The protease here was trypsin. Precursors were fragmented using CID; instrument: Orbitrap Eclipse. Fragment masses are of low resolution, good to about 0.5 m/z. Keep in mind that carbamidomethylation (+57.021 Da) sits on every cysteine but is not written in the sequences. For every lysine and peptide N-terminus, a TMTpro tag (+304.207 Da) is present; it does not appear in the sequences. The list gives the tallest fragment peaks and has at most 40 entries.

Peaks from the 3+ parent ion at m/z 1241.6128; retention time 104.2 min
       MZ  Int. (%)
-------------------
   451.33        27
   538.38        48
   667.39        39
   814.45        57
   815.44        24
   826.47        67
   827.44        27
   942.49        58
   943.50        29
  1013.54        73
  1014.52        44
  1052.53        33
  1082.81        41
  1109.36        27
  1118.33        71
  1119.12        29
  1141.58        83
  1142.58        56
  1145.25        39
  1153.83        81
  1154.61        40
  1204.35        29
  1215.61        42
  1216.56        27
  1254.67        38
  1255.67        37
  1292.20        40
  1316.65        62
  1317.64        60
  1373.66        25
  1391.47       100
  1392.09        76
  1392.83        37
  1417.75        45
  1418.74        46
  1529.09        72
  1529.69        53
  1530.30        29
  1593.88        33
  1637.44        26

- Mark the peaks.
  451.33 (y1); 538.38 (y2); 667.39 (y3); 814.45 (y4); 815.44 (y4 isotope); 826.47 (b4); 827.44 (b4 isotope); 942.49 (y5); 943.50 (y5 isotope); 1013.54 (y6); 1014.52 (y6 isotope); 1052.53 (b6); 1082.81 (b16^2+); 1109.36 (b17-18^2+ or b17-17^2+); 1118.33 (b17^2+); 1141.58 (y7); 1142.58 (y7 isotope); 1153.83 (b18^2+); 1204.35 (y19^2+); 1215.61 (b7); 1216.56 (b7 isotope); 1254.67 (y8); 1255.67 (y8 isotope); 1316.65 (b8); 1317.64 (b8 isotope); 1373.66 (b9); 1391.47 (b22^2+); 1417.75 (y9); 1418.74 (y9 isotope); 1529.09 (b24^2+)

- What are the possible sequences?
  TICFPEYTGPNTYEDAAAYIQAQFESK
Posterior probability: 0.99
Lower-ranked matches: none